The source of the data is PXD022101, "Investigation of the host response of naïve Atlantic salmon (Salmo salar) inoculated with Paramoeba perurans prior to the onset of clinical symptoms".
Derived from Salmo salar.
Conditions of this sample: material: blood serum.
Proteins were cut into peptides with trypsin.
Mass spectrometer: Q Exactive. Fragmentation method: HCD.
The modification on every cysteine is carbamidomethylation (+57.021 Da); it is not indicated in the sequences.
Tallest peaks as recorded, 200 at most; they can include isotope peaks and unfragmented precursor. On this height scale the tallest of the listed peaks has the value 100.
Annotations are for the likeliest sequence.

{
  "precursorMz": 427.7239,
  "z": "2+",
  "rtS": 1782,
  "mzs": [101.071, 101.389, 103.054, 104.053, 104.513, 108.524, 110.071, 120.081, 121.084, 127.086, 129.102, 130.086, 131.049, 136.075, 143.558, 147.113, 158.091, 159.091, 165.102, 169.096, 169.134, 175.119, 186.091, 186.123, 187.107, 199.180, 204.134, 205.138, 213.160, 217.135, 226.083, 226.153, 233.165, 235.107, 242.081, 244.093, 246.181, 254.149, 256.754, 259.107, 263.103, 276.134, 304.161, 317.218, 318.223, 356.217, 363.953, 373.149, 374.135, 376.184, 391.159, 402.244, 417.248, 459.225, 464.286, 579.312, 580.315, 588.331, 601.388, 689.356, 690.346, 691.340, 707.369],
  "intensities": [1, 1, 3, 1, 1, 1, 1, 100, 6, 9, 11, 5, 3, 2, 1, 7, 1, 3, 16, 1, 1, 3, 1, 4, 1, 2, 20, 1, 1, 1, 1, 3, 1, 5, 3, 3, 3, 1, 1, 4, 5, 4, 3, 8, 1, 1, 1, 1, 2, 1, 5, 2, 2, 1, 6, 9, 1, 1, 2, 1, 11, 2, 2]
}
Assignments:
imm. F 120.08
y2 204.13
y6-NH3 690.35
y1-H2O 129.10
y5 579.31
y3 317.22
y1 147.11
imm. F M+1 121.08
y4 464.29
internal DF 263.10
b3 391.16
internal DF-CO 235.11
y1-NH3 130.09
y2-H2O 186.12
b2 276.13
b2-NH3 259.11
internal QD 244.09
y6 707.37
b3-NH3 374.14
y2-NH3 187.11
internal DFL 376.18
y5 M+1 580.32
b3-H2O 373.15
imm. Q 101.07
y6-H2O 689.36
y3 M+1 318.22
y2 M+1 205.14
Best candidate: FQDFLGK
How sure: high
Other candidates: none
Calculated monoisotopic mass: 853.4334 Da; Precursor error: -0.2 ppm; Bond coverage: 6 of 6